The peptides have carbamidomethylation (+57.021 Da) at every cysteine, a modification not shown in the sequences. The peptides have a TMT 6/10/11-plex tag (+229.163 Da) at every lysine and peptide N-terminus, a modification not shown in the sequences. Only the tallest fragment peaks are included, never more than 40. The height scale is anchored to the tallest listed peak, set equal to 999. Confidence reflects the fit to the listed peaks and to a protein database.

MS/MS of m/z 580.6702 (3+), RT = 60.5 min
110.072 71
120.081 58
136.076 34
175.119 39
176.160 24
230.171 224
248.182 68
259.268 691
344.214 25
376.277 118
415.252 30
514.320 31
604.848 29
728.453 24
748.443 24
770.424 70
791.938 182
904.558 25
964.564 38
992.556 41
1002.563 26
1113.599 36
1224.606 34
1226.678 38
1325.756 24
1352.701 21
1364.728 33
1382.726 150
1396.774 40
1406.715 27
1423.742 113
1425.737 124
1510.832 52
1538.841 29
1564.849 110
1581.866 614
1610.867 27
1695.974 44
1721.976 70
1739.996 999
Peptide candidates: {"NAVITLEVSGEK plus a sodium ion in place of a proton (+21.982 Da), site not determined": "40%", "something else": "60%"}
Measured neutral mass: 1738.989 Da
What each peak is:
- 230.171: cleaved tag
- 344.214: b1
- 376.277: y1
- 415.252: b2
- 514.320: b3
- 728.453: b5
- 748.443: y5
- 964.564: a7
- 992.556: b7
- 1113.599: y8
- 1226.678: y9
- 1325.756: y10
- 1364.728: b11
- 1739.996: precursor

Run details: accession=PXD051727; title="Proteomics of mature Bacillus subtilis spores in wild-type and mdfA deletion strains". In terms of species, the sample is from Bacillus subtilis PY79. The proteins had been digested by trypsin. Recorded on Orbitrap Fusion.